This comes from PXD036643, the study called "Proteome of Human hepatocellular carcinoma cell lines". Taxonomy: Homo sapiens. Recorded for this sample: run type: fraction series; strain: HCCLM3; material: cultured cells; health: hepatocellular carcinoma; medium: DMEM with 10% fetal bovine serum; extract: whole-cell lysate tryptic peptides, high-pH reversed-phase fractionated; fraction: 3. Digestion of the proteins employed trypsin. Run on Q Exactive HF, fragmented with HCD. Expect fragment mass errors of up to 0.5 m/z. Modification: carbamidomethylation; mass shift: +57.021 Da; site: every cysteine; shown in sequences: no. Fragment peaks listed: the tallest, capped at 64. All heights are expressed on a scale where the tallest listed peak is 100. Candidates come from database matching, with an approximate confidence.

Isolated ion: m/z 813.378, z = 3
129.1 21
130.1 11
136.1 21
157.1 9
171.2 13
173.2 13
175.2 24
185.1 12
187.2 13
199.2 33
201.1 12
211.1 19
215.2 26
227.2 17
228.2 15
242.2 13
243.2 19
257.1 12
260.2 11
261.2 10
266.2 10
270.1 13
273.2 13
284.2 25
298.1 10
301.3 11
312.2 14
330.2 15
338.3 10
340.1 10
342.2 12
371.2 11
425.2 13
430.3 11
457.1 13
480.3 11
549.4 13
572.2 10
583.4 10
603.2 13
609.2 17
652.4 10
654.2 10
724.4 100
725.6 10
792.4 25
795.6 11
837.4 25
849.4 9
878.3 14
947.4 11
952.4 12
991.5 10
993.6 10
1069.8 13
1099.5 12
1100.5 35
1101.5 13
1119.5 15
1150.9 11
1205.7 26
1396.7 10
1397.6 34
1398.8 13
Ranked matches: {"RIPLEDIPEDDDECSAWLHK": 0.99}
Mods: only the fixed ones | Formula: C105H160N28O37S | Monoisotopic mass: 2437.1220 Da | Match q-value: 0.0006 | Order not fixed by the main ion series: R1-I2, P3-L4, P8-C14, H19-K20
Labelled peaks:
a1 or y1-H2O 129.1
y3++ 199.2
a2 242.2
y2-H2O 266.2
b2 270.1
y2 284.2
y6++ 371.2
b4 480.3
y4 583.4
b5 609.2
y5 654.2
b6 724.4
b6 13C 725.6
b7 837.4